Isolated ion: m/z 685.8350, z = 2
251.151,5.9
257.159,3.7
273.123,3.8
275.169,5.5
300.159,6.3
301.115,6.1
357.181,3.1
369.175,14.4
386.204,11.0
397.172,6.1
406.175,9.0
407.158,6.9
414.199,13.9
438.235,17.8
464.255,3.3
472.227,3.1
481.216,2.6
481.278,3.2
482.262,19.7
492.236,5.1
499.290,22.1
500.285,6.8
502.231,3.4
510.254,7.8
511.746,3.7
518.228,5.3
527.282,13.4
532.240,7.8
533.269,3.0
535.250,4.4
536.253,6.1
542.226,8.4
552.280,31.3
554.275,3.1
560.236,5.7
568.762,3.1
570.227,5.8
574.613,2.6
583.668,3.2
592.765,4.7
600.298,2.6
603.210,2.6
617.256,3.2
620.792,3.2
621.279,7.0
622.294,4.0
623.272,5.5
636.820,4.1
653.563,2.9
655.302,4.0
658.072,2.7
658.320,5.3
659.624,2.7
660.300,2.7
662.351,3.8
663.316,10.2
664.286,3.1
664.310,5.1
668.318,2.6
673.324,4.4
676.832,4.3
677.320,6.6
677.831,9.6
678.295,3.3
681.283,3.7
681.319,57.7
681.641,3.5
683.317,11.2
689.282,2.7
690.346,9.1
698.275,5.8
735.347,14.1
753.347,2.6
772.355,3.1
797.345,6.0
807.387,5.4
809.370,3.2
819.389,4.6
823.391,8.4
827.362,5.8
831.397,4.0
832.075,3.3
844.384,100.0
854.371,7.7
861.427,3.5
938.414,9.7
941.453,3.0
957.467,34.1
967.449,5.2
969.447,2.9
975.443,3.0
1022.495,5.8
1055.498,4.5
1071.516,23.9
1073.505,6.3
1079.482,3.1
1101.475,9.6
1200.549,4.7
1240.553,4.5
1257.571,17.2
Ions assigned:
m/z 275.169: y2 +QK
m/z 438.235: y3 +Y
m/z 552.280: y4 +N
m/z 681.319: y5 +E
m/z 844.384: y6 +Y
m/z 957.467: y7 +L
m/z 1071.516: y8 +N
m/z 536.253: y8^2
m/z 1200.549: y9 +E
m/z 1257.571: y10 +G
m/z 300.159: b3 +LGE
m/z 414.199: b4 +N
m/z 527.282: b5 +L
m/z 690.346: b6 +Y
m/z 819.389: b7 +E
m/z 257.159: y2-H2O
m/z 535.250: y4-NH3
m/z 663.316: y5-H2O
m/z 664.286: y5-NH3
m/z 827.362: y6-NH3
m/z 1240.553: y10-NH3
m/z 397.172: b4-NH3
m/z 510.254: b5-NH3
m/z 673.324: b6-NH3
m/z 1079.482: b9-NH3
m/z 386.204: a4
m/z 499.290: a5
m/z 662.351: a6
m/z 676.832: parent-H2O^2
m/z 677.320: parent-NH3^2
m/z 301.115: internal GEN
m/z 406.175: internal NYQ
m/z 407.158: internal YEN
Assignment: LGENLYENYQK 99%
Elemental formula: C61H91N15O21
Precursor error: +3.0 ppm
Intensity explained: 58%
Bond coverage: 9 of 10
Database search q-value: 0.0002
Neutral mass: 1369.655 Da
Order not fixed by the main ion series: Q10-K11

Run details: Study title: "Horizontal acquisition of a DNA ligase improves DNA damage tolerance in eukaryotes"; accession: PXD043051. The sample was obtained from Adineta vaga. Sample details: material: whole animal soluble protein extract. The peptides come from proteins digested with trypsin. Spectra from timsTOF Pro.